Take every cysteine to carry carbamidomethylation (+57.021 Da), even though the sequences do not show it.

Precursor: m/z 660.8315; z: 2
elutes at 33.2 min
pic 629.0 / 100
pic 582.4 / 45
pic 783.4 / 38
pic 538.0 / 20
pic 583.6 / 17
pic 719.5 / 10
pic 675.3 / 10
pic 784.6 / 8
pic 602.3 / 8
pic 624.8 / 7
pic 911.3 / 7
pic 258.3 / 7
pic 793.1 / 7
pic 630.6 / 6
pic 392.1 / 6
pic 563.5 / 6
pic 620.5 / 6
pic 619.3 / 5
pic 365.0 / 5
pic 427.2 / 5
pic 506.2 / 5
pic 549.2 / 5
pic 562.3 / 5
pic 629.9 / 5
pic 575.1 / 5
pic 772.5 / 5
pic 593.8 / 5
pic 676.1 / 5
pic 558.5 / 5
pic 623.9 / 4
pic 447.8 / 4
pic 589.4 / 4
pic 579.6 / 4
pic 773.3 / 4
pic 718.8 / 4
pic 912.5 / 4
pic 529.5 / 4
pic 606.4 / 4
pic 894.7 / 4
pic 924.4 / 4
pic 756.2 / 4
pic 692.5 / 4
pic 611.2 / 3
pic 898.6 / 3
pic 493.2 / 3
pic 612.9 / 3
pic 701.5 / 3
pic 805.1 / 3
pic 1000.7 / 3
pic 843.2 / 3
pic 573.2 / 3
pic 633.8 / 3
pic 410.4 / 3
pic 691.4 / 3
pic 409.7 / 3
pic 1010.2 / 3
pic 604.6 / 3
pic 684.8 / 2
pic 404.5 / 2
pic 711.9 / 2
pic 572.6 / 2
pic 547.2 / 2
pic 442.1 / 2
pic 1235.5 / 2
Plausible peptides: {"VFYQHPNLM[Oxidation]R": "90%"}
Calculated mass: 1319.6445 Da
Explained intensity: 19%
Marked peaks: 783.4 [y6]; 538.0 [y8 2+]; 675.3 [b5]; 911.3 [y7]; 549.2 [y4]; 772.5 [b6]; 676.1 [b5 isotope]; 912.5 [y7 isotope]

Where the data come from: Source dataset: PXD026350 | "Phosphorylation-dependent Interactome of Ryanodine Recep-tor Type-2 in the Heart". The sample under study is from Mus musculus. The sample: material: heart ventricle lysate. Digested with trypsin. Instrument and fragmentation method: LTQ Orbitrap Discovery, CID. Fragment tolerance: 0.5 m/z.